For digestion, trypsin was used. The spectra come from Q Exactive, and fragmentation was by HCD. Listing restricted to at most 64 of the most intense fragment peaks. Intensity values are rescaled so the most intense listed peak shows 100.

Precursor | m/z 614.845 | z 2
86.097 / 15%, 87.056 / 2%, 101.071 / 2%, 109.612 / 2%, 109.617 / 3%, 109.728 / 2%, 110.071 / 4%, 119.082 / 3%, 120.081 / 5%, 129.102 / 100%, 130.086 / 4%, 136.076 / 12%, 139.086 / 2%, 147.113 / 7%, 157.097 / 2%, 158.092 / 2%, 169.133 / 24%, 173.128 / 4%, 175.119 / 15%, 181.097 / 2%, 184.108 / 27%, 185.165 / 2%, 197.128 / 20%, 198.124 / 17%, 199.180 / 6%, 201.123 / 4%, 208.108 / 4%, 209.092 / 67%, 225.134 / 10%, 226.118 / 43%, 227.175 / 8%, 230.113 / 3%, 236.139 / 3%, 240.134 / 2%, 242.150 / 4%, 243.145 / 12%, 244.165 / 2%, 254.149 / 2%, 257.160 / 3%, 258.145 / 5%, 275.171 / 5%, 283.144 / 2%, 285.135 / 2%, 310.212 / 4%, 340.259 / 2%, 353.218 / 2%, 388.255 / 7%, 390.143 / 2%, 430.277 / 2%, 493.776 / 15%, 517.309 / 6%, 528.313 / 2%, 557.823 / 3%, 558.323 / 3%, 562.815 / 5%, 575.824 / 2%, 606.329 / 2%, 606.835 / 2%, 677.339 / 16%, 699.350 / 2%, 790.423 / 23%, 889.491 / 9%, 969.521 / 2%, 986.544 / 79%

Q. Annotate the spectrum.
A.
175.119	y1+ +R
430.277	y4+ +AAI
517.309	y5+ +S
677.339	y6+ +C(cam)
790.423	y7+ +I
889.491	y8+ +V
986.544	y9+ +P
493.776	y9++
557.823	y10++ +K
243.145	b2+ +NK
158.092	y1-NH3+
969.521	y9-NH3+
225.134	b2-H2O+
226.118	b2-NH3+
87.056	a1+
606.329	parent-NH3++
230.113	int. SAA
310.212	int. PVI
390.143	int. C(cam)SAA
86.097	immonium L/I
558.323	y10++ isotope
606.835	parent-NH3++ isotope

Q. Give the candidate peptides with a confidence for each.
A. NKPVIC(cam)SAAIR, probability 0.99

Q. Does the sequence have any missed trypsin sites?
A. Zero.

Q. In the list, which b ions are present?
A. b2.

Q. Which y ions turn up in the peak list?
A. y1, y4, y5, y6, y7, y8, y9 and y10.

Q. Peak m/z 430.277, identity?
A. The m/z 430.277 peak is y4+, meaning the last 4 residues (AAIR), charge 1+.